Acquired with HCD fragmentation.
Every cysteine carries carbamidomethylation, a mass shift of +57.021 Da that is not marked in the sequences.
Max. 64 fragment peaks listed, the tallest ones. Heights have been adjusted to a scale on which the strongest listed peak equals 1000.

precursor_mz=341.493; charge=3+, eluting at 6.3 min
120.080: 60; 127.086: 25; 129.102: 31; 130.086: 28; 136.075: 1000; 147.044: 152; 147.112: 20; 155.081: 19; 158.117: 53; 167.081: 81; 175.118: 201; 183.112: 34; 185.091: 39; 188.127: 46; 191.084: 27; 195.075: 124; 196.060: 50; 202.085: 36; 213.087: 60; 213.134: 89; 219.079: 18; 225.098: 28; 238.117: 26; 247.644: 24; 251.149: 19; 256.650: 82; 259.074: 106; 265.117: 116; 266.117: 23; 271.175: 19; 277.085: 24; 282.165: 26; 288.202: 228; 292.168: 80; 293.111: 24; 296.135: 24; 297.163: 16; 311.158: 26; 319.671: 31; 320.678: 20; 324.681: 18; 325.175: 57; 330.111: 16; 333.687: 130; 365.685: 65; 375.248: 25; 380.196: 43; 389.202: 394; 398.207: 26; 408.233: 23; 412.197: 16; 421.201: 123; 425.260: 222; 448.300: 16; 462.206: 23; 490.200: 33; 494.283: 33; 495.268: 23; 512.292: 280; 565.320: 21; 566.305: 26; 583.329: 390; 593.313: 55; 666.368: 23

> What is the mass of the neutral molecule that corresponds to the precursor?
The calculation (m/z − 1.00728) × 3 returns 1021.457 Da.

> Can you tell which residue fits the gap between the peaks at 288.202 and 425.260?
The step is 137.058; histidine (H) has residue mass 137.059 and matches it.

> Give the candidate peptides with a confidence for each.
YEM[+15.9949]ASHLR
Conf.: secure, 99%

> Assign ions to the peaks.
136.075 Imm-Y, 583.329 y5, 512.292 y4, 288.202 y2, 425.260 y3, 175.118 y1, 333.687 y6-CH4SO²⁺, 421.201 y7-H2O²⁺, 265.117 a2, 259.074 EM[+15.9949]-H2O internal, 213.134 y3²⁺, 256.650 y4²⁺, 292.168 y5²⁺, 365.685 y6²⁺, 494.283 y4-H2O, 225.098 SH internal, 191.084 M[+15.9949]A-CO internal, 566.305 y5-NH3, 296.135 ASH internal, 293.111 b2, 277.085 EM[+15.9949] internal, 247.644 y4-H2O²⁺, 408.233 y3-NH3, 666.368 y6-CH4SO, 495.268 y4-NH3, 565.320 y5-H2O, 271.175 y2-NH3, 251.149 HL internal, 219.079 M[+15.9949]A internal

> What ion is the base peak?
m/z 136.075 is identified as Imm-Y, representing the immonium ion of tyrosine.

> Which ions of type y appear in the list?
y1, y2, y3, y4, y5 and y6.